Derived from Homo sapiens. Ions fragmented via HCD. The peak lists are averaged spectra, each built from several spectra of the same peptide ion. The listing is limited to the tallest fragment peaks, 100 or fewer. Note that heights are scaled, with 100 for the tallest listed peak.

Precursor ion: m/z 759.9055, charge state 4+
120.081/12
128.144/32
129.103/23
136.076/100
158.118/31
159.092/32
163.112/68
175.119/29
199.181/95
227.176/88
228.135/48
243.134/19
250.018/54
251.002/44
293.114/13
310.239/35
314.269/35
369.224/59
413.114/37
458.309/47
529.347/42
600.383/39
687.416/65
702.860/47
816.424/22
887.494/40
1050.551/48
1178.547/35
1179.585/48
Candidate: LIVQPNTHLEGSDVQLLEYEASAAGLIR (very likely, 90%)
Monoisotopic mass: 3035.5928 Da; Bond coverage: 10 of 27
Explained peaks: 175.119: y1, 458.309: y4, 529.347: y5, 600.383: y6, 687.416: y7, 887.494: y9, 1050.551: y10, 227.176: b2, 702.860: b13²⁺, 816.424: b15²⁺, 199.181: a2, 228.135: int. VQ, 243.134: int. LE, 293.114: int. EY, 136.076: Imm-Y